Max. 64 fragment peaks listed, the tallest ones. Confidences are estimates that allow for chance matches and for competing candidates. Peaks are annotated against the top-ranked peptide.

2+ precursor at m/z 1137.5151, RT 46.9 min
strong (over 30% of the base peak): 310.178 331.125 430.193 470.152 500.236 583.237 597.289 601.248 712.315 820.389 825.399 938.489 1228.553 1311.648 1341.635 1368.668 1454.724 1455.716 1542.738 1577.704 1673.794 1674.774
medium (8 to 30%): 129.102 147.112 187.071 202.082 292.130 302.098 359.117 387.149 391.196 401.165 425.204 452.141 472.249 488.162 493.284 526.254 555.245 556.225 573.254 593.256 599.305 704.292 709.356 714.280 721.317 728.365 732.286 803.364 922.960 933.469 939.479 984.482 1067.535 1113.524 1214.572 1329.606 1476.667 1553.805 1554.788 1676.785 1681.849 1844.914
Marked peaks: 147.112 y1 +K | 310.178 y2 +Y | 425.204 y3 +D | 526.254 y4 +T | 597.289 y5 +A | 712.315 y6 +D | 825.399 y7 +L | 938.489 y8 +L | 1067.535 y9 +E | 1311.648 y11 +PF | 1368.668 y12 +G | 1455.716 y13 +S | 728.365 y13++ | 1542.738 y14 +S | 1673.794 y15 +M | 187.071 b2 +EG | 488.162 b5 +GED | 601.248 b6 +L | 732.286 b7 +M | 129.102 y1-H2O | 470.152 b5-H2O | 583.237 b6-H2O | 714.280 b7-H2O | 573.254 a6 | 704.292 a7 | 302.098 int. GED
Proposed peptide: EGGEDLMSSGPFELLDATDYK
ID confidence: 0.99
Other possibilities: none in contention
Share of listed intensity explained: 49% | Bonds covered: 16 of 20 | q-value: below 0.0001 | Protein: L-threonine 3-dehydrogenase (Celly_1574, F0R9R6) | Residues: 38-58 | Observed mass: 2273.016 Da | Residues whose order the peaks leave open: E1-G2, G3-D5, P11-F12
Looks chimeric with: VDDGIVVTFDENSGVFFDTAK (2+), giving 387.149 b4 | 500.236 b5 | 599.305 b6 | 1214.572 y11 | 1329.606 y12 | 1476.667 y13 | 1577.704 y14 | 1676.785 y15

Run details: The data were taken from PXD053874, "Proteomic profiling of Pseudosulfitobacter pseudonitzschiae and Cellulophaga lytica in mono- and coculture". Species in the dataset: Cellulophaga lytica and Pseudosulfitobacter pseudonitzschiae. Peptides were produced with trypsin as the protease. How were the spectra acquired? On Orbitrap Exploris 480, using HCD.